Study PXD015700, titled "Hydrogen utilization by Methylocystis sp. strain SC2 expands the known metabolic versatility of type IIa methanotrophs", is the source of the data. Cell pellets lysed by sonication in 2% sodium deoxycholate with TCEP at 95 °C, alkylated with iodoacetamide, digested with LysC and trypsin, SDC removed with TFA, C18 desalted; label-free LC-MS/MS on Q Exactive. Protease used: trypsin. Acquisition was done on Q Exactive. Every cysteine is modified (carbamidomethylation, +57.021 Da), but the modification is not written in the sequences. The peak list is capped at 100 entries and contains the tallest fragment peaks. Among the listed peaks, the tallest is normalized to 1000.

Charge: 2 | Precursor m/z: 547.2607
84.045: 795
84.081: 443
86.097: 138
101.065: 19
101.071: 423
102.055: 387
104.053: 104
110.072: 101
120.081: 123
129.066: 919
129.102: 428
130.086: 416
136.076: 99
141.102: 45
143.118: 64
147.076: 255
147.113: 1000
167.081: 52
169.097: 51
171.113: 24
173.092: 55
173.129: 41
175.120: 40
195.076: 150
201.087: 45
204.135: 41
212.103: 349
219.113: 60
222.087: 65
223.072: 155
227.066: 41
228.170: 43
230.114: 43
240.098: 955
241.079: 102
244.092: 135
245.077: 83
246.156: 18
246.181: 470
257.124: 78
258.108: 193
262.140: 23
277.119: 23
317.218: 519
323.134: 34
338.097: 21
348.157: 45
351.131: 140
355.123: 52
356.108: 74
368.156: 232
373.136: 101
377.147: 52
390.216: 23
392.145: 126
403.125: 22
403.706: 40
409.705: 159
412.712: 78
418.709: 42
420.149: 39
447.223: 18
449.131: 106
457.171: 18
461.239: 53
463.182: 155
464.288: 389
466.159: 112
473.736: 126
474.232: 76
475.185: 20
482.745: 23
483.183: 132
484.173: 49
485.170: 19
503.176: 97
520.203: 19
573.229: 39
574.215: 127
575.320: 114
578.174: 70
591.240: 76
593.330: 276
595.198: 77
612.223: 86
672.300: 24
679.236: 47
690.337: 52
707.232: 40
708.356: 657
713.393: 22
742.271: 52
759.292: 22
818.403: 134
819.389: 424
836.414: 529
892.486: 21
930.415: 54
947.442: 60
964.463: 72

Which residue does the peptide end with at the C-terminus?
That is lysine (K).

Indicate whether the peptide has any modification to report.
No, none to report.

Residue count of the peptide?
The peptide has 9 residues.

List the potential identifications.
EQQDEFAVK (0.99)

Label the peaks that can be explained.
{"147.113": "y1", "240.098": "b2-H2O", "84.045": "E-H2O immonium", "708.356": "y6", "836.414": "y7", "317.218": "y3", "246.181": "y2", "84.081": "K-NH3 immonium", "129.102": "y1-H2O", "819.389": "y7-NH3", "101.071": "Q immonium", "130.086": "y1-NH3", "464.288": "y4", "102.055": "a1", "593.330": "y5", "368.156": "b3-H2O", "258.108": "b2", "409.705": "y7-H2O 2+", "463.182": "int. DEFA", "244.092": "int. QD", "818.403": "y7-H2O", "483.183": "b4-H2O", "473.736": "y8-H2O 2+", "392.145": "int. DEF", "120.081": "F immonium", "575.320": "y5-H2O", "241.079": "b2-NH3", "373.136": "int. QDE", "612.223": "b5-H2O", "245.077": "int. DE", "257.124": "int. QQ", "474.232": "y8-NH3 2+", "143.118": "int. AV-CO", "219.113": "int. FA", "947.442": "y8-NH3", "355.123": "int. QDE-H2O", "348.157": "int. EFA", "230.114": "a2", "228.170": "y2-H2O", "418.709": "y7 2+", "227.066": "int. DE-H2O", "171.113": "int. AV", "277.119": "int. EF", "482.745": "y8 2+", "759.292": "b6-H2O", "520.203": "int. QDEF", "447.223": "int. EFAV"}

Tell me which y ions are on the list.
y1, y2, y3, y4, y5, y6, y7 and y8.

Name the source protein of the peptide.
Beta-ketothiolase (LMG27198_11200, A0A9W6GS91, Methylocystis echinoides), residues 173 to 181; it is shared, with other genes numbering 2.